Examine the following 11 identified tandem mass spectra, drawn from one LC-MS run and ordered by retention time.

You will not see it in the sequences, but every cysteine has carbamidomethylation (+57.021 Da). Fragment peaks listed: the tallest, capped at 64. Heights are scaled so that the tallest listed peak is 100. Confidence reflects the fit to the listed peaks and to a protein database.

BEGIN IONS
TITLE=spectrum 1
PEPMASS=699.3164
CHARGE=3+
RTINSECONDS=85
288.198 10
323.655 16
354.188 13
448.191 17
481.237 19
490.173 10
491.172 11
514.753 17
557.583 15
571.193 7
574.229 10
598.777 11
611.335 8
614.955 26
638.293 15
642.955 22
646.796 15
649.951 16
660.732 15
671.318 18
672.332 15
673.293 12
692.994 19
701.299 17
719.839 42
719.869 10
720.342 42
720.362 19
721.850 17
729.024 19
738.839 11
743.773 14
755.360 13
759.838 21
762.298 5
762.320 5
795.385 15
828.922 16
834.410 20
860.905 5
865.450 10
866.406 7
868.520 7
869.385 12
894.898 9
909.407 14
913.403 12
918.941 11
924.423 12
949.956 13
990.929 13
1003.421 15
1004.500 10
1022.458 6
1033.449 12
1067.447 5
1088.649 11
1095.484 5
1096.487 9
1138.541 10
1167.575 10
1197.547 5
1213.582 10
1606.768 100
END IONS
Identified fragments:
ion	m/z
y9++	514.75
y11	1213.58
y12++	671.32
y13++	719.84
y14++	755.36
y15	1606.77
y16++	860.91
b4	490.17
y6-NH3	701.30
y11-NH3++	598.78
y15-NH3++	795.39
y17-NH3++	909.41
y13++ iso1	720.34
Possible peptides:
  TCNNPAPQQGGRPCQGPEK, probability 90%
Theoretical neutral mass: 2094.9324 Da | Neutral mass: 2094.927 Da

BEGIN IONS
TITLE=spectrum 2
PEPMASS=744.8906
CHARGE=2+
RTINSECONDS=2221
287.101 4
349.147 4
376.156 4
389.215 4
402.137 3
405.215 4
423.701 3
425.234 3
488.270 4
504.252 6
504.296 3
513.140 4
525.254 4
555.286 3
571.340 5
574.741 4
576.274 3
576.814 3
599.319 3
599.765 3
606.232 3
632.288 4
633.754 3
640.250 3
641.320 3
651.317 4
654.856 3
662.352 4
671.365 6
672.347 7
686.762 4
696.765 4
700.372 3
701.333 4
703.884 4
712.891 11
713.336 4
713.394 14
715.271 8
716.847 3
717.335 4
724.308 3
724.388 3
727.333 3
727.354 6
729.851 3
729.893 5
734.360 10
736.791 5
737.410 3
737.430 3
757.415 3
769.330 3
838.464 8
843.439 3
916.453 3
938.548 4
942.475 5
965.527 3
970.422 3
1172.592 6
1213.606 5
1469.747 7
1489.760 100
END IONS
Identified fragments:
ion	m/z
y6	737.41
y7	838.46
y10	1213.61
y11++	671.37
b3	405.22
b5	651.32
y11-H2O++	662.35
b6-H2O	734.36
b9-H2O++	555.29
p-CH4SO++	712.89
p-CH4SO++ iso1	713.39
Possible peptides:
  FKEM[+15.9949]VTVLYSQK, probability 90%
Theoretical neutral mass: 1487.7694 Da | Neutral mass: 1487.767 Da

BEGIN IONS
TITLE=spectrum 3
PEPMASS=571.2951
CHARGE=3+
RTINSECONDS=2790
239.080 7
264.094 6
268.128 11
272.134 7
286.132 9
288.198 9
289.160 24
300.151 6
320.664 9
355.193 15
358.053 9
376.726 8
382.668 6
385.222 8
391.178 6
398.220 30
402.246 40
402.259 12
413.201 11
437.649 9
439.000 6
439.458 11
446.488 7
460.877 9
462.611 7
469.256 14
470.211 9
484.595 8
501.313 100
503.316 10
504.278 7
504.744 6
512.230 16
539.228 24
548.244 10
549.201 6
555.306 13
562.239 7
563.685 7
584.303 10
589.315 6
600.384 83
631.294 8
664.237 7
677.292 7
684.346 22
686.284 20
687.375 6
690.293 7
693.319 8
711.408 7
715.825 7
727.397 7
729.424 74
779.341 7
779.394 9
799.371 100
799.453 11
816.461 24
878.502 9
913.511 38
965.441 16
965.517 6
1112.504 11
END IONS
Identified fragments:
ion	m/z
y2	289.16
y3	402.25
y4	501.31
y5	600.38
y6	729.42
y7	816.46
y8	913.51
b3	398.22
b4	469.26
b6	684.35
b7	799.37
b10	1112.50
y2-NH3	272.13
y3-NH3	385.22
y6-H2O	711.41
b9-H2O	965.44
b10-NH3++	548.24
int PSEV	413.20
int FHAN	470.21
Possible peptides:
  IFHANTDPSEVVLNR, probability 99%
Theoretical neutral mass: 1710.8689 Da | Neutral mass: 1710.863 Da

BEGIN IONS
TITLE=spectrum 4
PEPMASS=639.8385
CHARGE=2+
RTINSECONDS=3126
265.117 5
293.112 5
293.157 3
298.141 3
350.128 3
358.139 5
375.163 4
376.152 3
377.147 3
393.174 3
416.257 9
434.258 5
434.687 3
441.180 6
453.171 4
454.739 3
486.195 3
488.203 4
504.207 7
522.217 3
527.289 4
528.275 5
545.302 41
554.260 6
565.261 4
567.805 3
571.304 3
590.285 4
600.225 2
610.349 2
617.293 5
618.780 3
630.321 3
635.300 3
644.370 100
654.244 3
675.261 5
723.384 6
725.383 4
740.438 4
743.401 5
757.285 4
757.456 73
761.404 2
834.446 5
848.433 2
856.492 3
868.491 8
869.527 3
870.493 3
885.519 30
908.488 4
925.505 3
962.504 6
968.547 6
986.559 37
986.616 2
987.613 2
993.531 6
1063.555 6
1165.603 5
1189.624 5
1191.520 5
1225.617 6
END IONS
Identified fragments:
ion	m/z
y3	416.26
y4	545.30
y5	644.37
y6	757.46
y7	885.52
y8	986.56
b2	293.11
b4	522.22
b5	635.30
y4-H2O	527.29
y4-NH3	528.28
y7-NH3	868.49
y7-H2O++	434.26
y8-H2O	968.55
b3-H2O	376.15
b4-H2O	504.21
b5-H2O	617.29
a2	265.12
int YTQ-H2O	375.16
int YTQ	393.17
Possible peptides:
  EYTQIVEQLR, probability 99%
Theoretical neutral mass: 1277.6616 Da | Neutral mass: 1277.662 Da

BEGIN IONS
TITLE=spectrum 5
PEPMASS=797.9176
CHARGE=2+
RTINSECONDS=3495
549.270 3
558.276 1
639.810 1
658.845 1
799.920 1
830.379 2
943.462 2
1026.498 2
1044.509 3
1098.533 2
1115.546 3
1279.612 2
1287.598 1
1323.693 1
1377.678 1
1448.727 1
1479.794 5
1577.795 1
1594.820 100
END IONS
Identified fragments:
ion	m/z
y12	1323.69
y13	1479.79
b7	830.38
b8	943.46
b9	1044.51
b10	1115.55
b10++	558.28
b11++	639.81
b12	1377.68
b13	1448.73
b9-H2O	1026.50
b10-H2O++	549.27
p	1594.82
Possible peptides:
  DRPSSTWLTAYVAK, probability 99%
Theoretical neutral mass: 1593.8151 Da | Neutral mass: 1593.821 Da

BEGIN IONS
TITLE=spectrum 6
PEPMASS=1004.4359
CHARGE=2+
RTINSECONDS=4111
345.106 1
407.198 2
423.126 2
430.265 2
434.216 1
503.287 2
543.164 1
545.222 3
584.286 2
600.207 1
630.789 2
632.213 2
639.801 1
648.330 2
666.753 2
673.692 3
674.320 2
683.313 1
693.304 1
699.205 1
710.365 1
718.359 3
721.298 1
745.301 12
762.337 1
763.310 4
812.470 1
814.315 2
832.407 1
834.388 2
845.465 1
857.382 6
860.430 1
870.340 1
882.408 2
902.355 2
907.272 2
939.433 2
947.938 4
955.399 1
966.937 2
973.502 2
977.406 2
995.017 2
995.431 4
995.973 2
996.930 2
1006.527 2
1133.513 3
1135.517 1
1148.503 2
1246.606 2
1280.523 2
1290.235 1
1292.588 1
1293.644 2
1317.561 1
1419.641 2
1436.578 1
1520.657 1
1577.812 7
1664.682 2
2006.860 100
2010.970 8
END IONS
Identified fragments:
ion	m/z
y3	434.22
y6	718.36
y8	860.43
y14	1520.66
b8	902.36
Possible peptides:
  MPVCGNGWDMAAANVVCR, probability 90%
Theoretical neutral mass: 2006.8583 Da | Neutral mass: 2006.857 Da

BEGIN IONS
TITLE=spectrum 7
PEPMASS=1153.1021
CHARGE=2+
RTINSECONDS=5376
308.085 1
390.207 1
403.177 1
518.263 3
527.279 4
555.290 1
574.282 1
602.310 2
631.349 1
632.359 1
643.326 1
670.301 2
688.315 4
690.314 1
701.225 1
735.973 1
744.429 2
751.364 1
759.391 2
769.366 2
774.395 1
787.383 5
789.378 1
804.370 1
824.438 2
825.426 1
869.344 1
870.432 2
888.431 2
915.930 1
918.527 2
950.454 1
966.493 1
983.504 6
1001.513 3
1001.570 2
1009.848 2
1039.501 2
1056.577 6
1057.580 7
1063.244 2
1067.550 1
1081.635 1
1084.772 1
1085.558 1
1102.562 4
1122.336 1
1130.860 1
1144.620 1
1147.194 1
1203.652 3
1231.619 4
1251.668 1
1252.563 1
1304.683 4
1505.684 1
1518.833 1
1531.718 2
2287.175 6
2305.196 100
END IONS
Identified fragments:
ion	m/z
y4	390.21
y5	518.26
y6	631.35
y7	744.43
y10	1056.58
y11	1203.65
y12	1304.68
y14	1518.83
b7	688.32
b8	787.38
b9	888.43
b10	1001.51
b11	1102.56
y18-NH3++	966.49
b7-H2O	670.30
b8-H2O	769.37
b9-H2O	870.43
b10-H2O	983.50
b12-H2O	1231.62
a8	759.39
p	2305.20
y10 iso1	1057.58
Possible peptides:
  GSVLSEDVTLTFPTNLIQGSAR, probability 90%
Theoretical neutral mass: 2304.1961 Da | Neutral mass: 2304.190 Da

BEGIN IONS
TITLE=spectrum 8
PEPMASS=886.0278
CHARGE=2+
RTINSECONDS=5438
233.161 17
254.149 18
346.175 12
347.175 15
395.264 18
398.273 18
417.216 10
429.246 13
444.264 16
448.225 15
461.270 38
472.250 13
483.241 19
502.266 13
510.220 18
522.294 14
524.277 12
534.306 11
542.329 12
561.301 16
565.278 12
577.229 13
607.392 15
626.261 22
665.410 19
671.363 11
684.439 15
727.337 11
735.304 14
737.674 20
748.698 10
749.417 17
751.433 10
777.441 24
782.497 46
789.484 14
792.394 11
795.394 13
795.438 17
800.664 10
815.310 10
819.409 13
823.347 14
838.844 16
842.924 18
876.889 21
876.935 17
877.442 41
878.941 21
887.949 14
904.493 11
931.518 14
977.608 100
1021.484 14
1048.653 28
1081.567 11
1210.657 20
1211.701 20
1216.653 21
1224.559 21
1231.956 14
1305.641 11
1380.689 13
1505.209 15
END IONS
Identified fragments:
ion	m/z
y6	684.44
y9	977.61
y10	1048.65
y11	1211.70
b4	461.27
b5-H2O	542.33
a2	233.16
Possible peptides:
  FIVTVYAPVPVPVITR, probability 90%
Theoretical neutral mass: 1770.0444 Da | Neutral mass: 1770.041 Da

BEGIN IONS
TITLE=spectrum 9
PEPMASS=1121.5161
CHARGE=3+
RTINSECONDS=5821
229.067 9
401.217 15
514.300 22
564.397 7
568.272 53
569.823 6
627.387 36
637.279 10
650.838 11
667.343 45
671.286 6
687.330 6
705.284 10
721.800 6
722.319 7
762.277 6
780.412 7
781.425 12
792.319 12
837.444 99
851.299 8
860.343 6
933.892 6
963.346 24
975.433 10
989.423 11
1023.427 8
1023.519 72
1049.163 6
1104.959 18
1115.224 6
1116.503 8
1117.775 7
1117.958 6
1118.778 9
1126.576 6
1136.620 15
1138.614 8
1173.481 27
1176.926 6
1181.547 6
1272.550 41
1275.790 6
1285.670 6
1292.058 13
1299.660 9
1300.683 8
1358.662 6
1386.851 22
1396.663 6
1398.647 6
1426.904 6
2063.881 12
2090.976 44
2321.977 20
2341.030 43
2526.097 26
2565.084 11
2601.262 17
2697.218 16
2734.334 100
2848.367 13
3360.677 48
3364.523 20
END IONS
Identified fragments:
ion	m/z
y5	568.27
y6	667.34
y7	780.41
y8	837.44
y9	1023.52
y10	1136.62
y11	1299.66
y19	2090.98
y25	2601.26
y26++	1358.66
b7	762.28
b10	963.35
b12	1173.48
b13	1272.55
b21	2063.88
b24	2526.10
b23-H2O	2321.98
b25-H2O	2565.08
Possible peptides:
  VDSCQGDSGGPLVCTDASGLSYLWGIVSYGNK, probability 90%
Theoretical neutral mass: 3361.5231 Da | Neutral mass: 3361.526 Da

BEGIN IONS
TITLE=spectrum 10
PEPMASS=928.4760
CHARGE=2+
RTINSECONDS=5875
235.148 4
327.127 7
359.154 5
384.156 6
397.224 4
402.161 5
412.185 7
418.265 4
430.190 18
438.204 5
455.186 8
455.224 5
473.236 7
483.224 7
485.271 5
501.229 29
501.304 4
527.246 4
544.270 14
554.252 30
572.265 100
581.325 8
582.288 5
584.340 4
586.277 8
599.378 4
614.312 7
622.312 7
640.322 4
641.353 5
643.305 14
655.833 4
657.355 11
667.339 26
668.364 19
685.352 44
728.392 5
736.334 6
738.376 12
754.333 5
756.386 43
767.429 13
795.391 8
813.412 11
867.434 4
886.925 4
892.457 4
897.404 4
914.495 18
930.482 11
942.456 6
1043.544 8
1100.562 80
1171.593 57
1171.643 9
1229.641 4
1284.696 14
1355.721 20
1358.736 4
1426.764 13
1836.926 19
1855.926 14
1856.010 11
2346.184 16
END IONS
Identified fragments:
ion	m/z
y4	418.27
y5	581.33
y6	668.36
y7	767.43
y8	914.50
y9	1043.54
y10	1100.56
y11	1171.59
y12	1284.70
y13	1355.72
y14	1426.76
b4	359.15
b5	430.19
b6	501.23
b7	572.27
b8	685.35
b9	756.39
b10	813.41
b11	942.46
b5-H2O	412.19
b6-H2O	483.22
b7-H2O	554.25
b8-H2O	667.34
b9-H2O	738.38
b10-H2O	795.39
a6	473.24
a7	544.27
a8	657.36
a9	728.39
Possible peptides:
  DGVSAAAIAGEFVSYLASK, probability 99%
Theoretical neutral mass: 1854.9363 Da | Neutral mass: 1854.937 Da

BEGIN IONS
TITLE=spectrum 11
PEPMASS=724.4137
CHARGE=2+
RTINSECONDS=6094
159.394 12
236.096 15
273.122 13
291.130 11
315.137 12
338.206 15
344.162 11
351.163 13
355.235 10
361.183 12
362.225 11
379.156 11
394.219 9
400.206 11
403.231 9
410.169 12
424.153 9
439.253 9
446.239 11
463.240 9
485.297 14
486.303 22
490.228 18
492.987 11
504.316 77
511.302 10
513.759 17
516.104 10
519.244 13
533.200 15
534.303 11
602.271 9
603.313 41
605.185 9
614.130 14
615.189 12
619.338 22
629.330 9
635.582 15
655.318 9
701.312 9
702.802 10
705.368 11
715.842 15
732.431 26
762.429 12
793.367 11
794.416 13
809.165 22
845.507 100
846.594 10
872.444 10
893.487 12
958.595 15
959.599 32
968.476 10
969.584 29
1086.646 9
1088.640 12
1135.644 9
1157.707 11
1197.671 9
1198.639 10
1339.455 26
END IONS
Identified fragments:
ion	m/z
y6	732.43
y7	845.51
y8	958.60
b3	361.18
b4	490.23
b5	603.31
b3-NH3	344.16
Possible peptides:
  NVFELITKQSLR, probability 90%
Theoretical neutral mass: 1446.8195 Da | Neutral mass: 1446.813 Da

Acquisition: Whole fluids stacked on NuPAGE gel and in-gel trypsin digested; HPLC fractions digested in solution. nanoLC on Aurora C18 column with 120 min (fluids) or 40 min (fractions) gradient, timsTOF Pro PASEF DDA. Cleaved with trypsin. The experiment used timsTOF Pro as its mass spectrometer.